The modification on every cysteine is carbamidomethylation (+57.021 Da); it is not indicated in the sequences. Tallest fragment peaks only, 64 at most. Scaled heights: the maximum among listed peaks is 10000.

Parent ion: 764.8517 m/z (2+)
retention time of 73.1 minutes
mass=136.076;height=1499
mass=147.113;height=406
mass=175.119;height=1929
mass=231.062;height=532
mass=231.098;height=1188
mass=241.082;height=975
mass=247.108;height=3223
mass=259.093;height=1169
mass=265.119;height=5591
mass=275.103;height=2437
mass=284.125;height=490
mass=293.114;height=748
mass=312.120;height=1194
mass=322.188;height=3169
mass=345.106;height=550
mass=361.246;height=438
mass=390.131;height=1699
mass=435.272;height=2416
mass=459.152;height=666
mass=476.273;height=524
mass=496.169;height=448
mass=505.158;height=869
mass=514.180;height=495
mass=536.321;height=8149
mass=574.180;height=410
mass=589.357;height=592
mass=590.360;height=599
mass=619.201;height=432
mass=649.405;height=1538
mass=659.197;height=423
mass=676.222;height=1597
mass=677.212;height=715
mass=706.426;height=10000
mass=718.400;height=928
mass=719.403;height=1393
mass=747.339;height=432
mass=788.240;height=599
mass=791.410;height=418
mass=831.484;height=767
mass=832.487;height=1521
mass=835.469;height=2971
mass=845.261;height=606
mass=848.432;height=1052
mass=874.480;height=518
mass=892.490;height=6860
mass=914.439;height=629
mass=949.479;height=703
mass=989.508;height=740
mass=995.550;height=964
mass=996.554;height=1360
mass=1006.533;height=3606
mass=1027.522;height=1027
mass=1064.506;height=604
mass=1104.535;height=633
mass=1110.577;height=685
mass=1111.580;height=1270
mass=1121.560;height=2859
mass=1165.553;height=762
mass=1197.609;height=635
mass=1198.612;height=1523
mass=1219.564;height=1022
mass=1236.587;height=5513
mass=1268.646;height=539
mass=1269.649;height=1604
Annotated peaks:
175.119	y1
322.188	y2
435.272	y3
536.321	y4
649.405	y5
706.426	y6
835.469	y7
892.490	y8
1006.533	y9
1121.560	y10
1236.587	y11
293.114	b2
874.480	y8-H2O
989.508	y9-NH3
1104.535	y10-NH3
1219.564	y11-NH3
275.103	b2-H2O
390.131	b3-H2O
505.158	b4-H2O
619.201	b5-H2O
676.222	b6-H2O
677.212	b6-NH3
265.119	a2
231.062	internal-DD
345.106	internal-DDN
136.076	imm. Y
Matches:
- EYDDNGEGITLFR [99%]
PTMs: none
Precursor mass error: +3.1 ppm
Matched intensity: 67%
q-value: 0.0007
Neutral mass: 1527.689 Da
Residues whose order the peaks leave open: E1-Y2

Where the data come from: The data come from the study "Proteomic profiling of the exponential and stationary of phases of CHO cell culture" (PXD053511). The specimen is from Cricetulus griseus. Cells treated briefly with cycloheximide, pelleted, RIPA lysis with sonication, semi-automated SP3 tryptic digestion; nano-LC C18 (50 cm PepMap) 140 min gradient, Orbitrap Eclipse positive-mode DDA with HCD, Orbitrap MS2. Recorded for this sample: strain: CHO-K1GS (non-antibody producing); material: cell pellet; medium: CD FortiCHO with 4 mM L-glutamine; treatment: cycloheximide before harvest; dose: 100 µg/ml for 5 min; time: 96 h (exponential phase). The protein sample was treated with trypsin for digestion. Mass spectrometer: Orbitrap Eclipse. Fragmentation method: HCD.